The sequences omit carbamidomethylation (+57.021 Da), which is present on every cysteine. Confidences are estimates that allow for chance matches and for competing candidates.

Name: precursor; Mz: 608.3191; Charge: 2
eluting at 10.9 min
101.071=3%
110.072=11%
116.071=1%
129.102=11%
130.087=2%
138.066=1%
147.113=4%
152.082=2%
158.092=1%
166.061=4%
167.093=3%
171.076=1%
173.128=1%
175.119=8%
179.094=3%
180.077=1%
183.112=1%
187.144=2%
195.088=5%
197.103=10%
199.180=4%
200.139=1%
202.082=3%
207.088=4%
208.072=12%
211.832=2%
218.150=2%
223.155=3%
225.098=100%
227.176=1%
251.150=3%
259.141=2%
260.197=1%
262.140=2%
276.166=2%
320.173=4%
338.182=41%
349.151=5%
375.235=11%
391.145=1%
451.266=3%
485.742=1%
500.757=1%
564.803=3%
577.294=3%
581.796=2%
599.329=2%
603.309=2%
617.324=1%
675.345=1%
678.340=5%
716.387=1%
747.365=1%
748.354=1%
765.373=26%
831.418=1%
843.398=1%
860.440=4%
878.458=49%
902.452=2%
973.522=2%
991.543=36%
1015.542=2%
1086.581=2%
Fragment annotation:
110.072 imm H
158.092 y1-NH3
175.119 y1
197.103 a2
199.180 internal II-CO
207.088 b2-H2O
223.155 internal HI-CO
225.098 b2
227.176 internal II
251.150 internal HI
259.141 y2-NH3
276.166 y2
320.173 b6^2+
338.182 b3
375.235 y3
391.145 internal STSD
451.266 b4
564.803 y10^2+
577.294 y5
678.340 y6
747.365 y7-H2O
765.373 y7
860.440 y8-H2O
878.458 y8
991.543 y9
Top hit: SHIISTSDVTR
Confidence in the match: 99%
Mods: none
Calculated mass: 1214.6255 Da
Error: -1.5 ppm
Bonds covered: 9 of 10
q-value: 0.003
Termini: one end was not made by the enzyme

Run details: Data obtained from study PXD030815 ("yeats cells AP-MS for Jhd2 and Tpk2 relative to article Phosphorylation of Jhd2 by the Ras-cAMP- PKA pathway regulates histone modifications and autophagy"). The specimen is from Saccharomyces cerevisiae. Experimental condition: material: affinity-purified protein complexes from cell lysate; medium: YPD rich medium; time: grown to OD600 1.0; extract: anti-FLAG or IgG bead affinity purification, on-bead trypsin digest. Proteins were subjected to digestion with trypsin. The peptide ions were fragmented by HCD; the mass spectrometer was Q Exactive HF.